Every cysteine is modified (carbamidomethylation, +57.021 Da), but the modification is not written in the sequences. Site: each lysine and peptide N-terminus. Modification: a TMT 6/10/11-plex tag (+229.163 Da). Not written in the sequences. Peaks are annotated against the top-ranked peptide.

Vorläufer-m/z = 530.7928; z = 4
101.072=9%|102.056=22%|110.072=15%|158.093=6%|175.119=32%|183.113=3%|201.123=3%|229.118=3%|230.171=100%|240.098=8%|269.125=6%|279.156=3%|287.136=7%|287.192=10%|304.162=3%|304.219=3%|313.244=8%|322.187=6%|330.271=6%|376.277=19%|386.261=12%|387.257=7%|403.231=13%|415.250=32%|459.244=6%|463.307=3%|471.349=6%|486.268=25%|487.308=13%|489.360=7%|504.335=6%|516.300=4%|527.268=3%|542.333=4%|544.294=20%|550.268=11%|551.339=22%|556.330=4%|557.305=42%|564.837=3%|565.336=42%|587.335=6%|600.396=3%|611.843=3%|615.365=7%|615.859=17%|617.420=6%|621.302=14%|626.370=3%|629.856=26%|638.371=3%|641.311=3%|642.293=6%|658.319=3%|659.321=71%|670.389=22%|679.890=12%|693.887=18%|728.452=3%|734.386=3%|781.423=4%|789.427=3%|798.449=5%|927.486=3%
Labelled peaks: {"y_1 +R": 175.12, "y_2 +E": 304.16, "y_3 +V": 403.23, "y_4 +M[Oxidation]": 550.27, "y_5 +A": 621.30, "y_6 +L": 734.39, "y_13++++": 459.24, "b_1 +G": 287.19, "b_2 +Q": 415.25, "b_3 +E": 544.29, "b_4 +D": 659.32, "b_6++ +LK": 565.34, "b_7++ +E": 629.86, "b_8++ +Q": 693.89, "y_1-NH3": 158.09, "y_2-NH3": 287.14, "y_4-CH4SO": 486.27, "y_5-CH4SO": 557.31, "y_6-CH4SO": 670.39, "y_7-CH4SO": 798.45, "y_8-CH4SO": 927.49, "b_3-NH3": 527.27, "b_4-H2O": 641.31, "b_4-NH3": 642.29, "b_6-H2O++": 556.33, "a_2": 387.26, "a_3": 516.30, "int DL-CO": 201.12, "int DL": 229.12, "int LK": 471.35, "int KE": 487.31, "int LKE": 600.40, "int KEQ": 615.37, "int LKEQ": 728.45, "imm. Q": 101.07, "imm. E": 102.06, "tag ion": 230.17}
Ranked matches: {"GQEDLKEQLAM[Oxidation]VER": 0.99}
Mods: oxidation on M11
Formula: C84[13C]8H156N22[15N]2O30S
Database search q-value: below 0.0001
Observed mass: 2119.142 Da
Stretches of unproven order: L5-K6

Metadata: Species of origin: Mus musculus. Cleaved with trypsin. MS/MS acquired on Q Exactive HF.